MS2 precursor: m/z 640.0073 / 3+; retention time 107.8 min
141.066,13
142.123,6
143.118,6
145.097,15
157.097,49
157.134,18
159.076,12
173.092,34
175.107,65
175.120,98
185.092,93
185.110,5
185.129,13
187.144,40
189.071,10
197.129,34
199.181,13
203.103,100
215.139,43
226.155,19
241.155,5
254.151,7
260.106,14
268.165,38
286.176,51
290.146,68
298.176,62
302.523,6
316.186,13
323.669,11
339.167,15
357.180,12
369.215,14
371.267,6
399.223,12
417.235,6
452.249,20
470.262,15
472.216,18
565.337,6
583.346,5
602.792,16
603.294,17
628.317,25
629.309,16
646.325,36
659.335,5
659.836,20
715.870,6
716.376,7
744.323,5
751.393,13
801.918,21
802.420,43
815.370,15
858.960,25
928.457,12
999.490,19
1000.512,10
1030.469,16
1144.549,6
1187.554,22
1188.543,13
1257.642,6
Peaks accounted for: {"175.120": "y(1)", "290.146": "y(2)", "646.325": "y(5)", "323.669": "y(5)²⁺", "602.792": "y(11)²⁺", "659.335": "y(12)²⁺", "715.870": "y(13)²⁺", "751.393": "y(14)²⁺", "801.918": "y(15)²⁺", "203.103": "b(2)", "316.186": "b(3)", "417.235": "b(4)", "628.317": "y(5)-H2O", "629.309": "y(5)-NH3", "744.323": "y(6)-NH3", "815.370": "y(7)-NH3", "928.457": "y(8)-NH3", "999.490": "y(9)-NH3", "1187.554": "y(11)-NH3", "185.092": "b(2)-H2O", "298.176": "b(3)-H2O", "399.223": "b(4)-H2O", "470.262": "b(5)-H2O", "583.346": "b(6)-H2O", "175.107": "a(2)", "145.097": "internal TA-CO", "157.134": "internal AL-CO", "173.092": "internal TA", "185.129": "internal AL", "187.144": "internal TI-CO", "189.071": "internal GM", "197.129": "internal TI-H2O", "215.139": "internal TI", "260.106": "internal GMA", "268.165": "internal ITA-H2O", "286.176": "internal ITA", "472.216": "internal DARE", "603.294": "y(11)²⁺ M+1", "716.376": "y(13)²⁺ M+1"}
Best match: TTITALLGMALADAREDR [99%]
Calculated monoisotopic mass: 1916.9990 Da
Intensity explained: 76%
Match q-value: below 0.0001
Observed mass: 1917.000 Da
Stretches of unproven order: G8-D13, A14-E16

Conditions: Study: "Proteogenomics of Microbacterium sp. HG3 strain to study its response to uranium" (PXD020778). Source organism: Microbacterium sp. The sample: strain: HG3. Cleavage enzyme: trypsin. Acquisition instrument: Q Exactive HF.